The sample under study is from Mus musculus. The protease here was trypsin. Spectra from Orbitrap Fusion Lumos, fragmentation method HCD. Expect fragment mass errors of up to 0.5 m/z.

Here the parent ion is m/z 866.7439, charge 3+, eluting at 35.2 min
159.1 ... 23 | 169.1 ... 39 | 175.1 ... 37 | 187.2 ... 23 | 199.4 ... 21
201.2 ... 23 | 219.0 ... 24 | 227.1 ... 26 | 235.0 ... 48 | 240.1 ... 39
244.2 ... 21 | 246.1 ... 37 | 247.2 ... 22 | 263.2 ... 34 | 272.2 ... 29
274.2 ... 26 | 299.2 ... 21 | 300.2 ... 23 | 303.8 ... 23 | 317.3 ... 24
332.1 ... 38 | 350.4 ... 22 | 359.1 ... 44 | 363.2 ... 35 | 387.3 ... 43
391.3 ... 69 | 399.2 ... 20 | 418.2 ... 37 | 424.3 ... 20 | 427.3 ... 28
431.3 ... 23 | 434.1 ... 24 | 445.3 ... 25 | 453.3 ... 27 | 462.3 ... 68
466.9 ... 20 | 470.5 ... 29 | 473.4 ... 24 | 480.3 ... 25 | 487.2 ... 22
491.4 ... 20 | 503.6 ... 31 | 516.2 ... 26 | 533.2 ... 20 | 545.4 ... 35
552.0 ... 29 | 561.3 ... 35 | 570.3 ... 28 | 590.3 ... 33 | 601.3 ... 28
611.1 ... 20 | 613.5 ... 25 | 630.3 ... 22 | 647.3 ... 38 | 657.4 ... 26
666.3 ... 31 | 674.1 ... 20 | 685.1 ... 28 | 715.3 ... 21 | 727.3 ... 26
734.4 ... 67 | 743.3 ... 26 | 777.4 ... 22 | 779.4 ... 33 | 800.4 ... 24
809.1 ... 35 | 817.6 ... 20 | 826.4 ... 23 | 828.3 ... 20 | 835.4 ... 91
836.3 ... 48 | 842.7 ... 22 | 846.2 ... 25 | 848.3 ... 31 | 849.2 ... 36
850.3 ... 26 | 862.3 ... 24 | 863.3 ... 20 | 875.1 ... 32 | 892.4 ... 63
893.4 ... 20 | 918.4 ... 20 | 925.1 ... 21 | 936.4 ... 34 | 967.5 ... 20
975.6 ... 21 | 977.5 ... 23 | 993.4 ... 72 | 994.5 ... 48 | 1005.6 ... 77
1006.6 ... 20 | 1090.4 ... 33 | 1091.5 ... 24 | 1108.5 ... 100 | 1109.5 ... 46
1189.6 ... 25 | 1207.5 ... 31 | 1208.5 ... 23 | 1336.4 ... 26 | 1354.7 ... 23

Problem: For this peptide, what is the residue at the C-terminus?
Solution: Lysine [K].

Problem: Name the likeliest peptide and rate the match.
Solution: VYQAVTDDLPAAFVDGTTSGGDGDVK [0.99]

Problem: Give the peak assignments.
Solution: y_2 = 246.1 | y_4 = 418.2 | y_5 = 533.2 | y_6 = 590.3 | y_7 = 647.3 | y_8 = 734.4 | y_9 = 835.4 | y_10 = 936.4 | y_11 = 993.4 | y_12 = 1108.5 | y_13 = 1207.5 | y_14 = 1354.7 | b_2 = 263.2 | b_3 = 391.3 | b_4 = 462.3 | b_5 = 561.3 | b_7 = 777.4 | b_8 = 892.4 | y_5-NH3 = 516.2 | y_7-NH3 = 630.3 | y_13-H2O = 1189.6 | b_19-H2O^2+ = 967.5 | a_3 = 363.2 | a_9 = 977.5 | y_9 M+1 = 836.3 | b_8 M+1 = 893.4 | y_11 M+1 = 994.5 | y_12 M+1 = 1109.5 | y_13 M+1 = 1208.5

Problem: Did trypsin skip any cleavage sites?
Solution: No missed sites.

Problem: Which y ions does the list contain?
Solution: y2, y4, y5, y6, y7, y8, y9, y10, y11, y12, y13 and y14.